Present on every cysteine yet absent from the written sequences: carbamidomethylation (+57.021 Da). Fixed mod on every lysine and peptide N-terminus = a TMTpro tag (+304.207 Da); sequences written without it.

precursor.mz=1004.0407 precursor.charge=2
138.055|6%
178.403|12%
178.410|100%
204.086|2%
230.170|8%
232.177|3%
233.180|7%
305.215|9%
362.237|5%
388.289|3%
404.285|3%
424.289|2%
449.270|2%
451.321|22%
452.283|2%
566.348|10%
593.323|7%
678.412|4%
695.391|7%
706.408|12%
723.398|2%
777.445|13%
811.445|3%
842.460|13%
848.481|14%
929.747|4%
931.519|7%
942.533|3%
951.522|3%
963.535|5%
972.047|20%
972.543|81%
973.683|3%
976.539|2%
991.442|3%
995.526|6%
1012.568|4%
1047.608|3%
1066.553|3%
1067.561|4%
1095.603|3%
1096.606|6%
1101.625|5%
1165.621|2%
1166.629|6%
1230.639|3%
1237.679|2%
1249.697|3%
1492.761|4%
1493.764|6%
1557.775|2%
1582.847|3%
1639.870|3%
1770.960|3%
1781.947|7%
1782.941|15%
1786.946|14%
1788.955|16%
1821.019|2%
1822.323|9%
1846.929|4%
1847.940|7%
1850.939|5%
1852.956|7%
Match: GSGSLAAM(ox)AVFEDK
Estimated probability: 99%
Molecular formula: C75[13C]14H145N17[15N]4O28S | Matched intensity: 33% | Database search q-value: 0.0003 | Protein: Proteasome subunit beta type-7 (PSMB7, Q99436) | Species: Homo sapiens | Order taken from the database: G3-S4
Explained peaks: 451.321: y1, 566.348: y2, 695.391: y3, 842.460: y4, 1012.568: y6, 1230.639: y8, 362.237: b1, 449.270: b2, 593.323: b4, 706.408: b5, 777.445: b6, 848.481: b7, 995.526: b8, 1066.553: b9, 1165.621: b10, 1095.603: y7-CH4SO, 1237.679: y9-CH4SO, 931.519: b8-CH4SO, 1101.625: b10-CH4SO, 1492.761: b13-CH4SO, 678.412: a5, 972.047: prec-CH4SO++, 305.215: tag ion, 1493.764: b13-CH4SO isotope

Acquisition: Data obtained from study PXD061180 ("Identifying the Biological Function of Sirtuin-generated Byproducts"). The sample originates from Homo sapiens. The sample: strain: HCT116; material: cell lysate; extract: soluble fraction after 48-58 °C heat gradient; multiplexed treatments: water control, O-acetyl-ADP-ribose, ADP-ribose, nicotinamide, NAD, AMP (1 mM each). Peptides were produced with trypsin as the protease. Instrument: Orbitrap Fusion Lumos; fragmentation: HCD.